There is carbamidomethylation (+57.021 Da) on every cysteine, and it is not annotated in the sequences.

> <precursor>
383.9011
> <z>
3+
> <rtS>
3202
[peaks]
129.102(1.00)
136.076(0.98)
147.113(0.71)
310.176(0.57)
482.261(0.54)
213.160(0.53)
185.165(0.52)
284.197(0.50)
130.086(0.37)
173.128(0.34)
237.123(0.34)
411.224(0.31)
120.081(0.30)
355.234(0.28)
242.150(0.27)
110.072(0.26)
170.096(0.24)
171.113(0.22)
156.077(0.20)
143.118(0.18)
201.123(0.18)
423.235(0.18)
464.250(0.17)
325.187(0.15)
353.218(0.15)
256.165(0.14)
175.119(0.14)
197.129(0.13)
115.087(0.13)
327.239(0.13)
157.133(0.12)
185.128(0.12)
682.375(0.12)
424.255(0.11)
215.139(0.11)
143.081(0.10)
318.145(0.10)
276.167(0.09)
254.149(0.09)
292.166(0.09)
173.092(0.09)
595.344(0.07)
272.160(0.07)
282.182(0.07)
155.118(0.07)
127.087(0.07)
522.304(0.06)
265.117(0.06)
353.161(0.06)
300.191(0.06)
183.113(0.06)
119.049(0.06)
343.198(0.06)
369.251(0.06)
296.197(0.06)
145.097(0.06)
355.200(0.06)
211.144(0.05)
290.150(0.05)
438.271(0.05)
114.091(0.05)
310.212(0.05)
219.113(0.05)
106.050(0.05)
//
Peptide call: IVAALSIATYK 0.99
Modified residues: none; Molecular formula: C54H92N12O15; Calculated monoisotopic mass: 1148.6805 Da; Precursor error: +0.8 ppm; Matched intensity: 75%; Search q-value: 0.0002; Protein match: SMB domain-containing protein (F6VTD3); Precursor neutral mass: 1148.681 Da; Residues the ladder does not order: I1-V2
Annotation:
115.087 → internal-AA-CO
129.102 → y1-H2O
130.086 → y1-NH3
136.076 → immonium Y
143.081 → internal-AA
143.118 → internal-VA-CO
145.097 → internal-AT-CO
147.113 → y1
157.133 → internal-AL-CO
171.113 → internal-VA
173.092 → internal-AT
173.128 → internal-LS-CO
183.113 → internal-LS-H2O
185.128 → internal-AL
185.165 → a2
201.123 → internal-LS
213.160 → b2
237.123 → internal-TY-CO
242.150 → internal-VAA
254.149 → internal-ALS-H2O
256.165 → internal-AAL
265.117 → internal-TY
272.160 → internal-ALS
284.197 → b3
292.166 → y2-H2O
310.176 → y2
327.239 → a4
343.198 → internal-AALS
355.234 → b4
411.224 → y3
464.250 → y4-H2O
482.261 → y4
595.344 → y5
682.375 → y6

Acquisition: Biological source: Equus caballus. Sample details: material: synovial fluid; extract: ProteoMiner depleted. Protein cleavage by trypsin. The mass spectrometer was Q Exactive.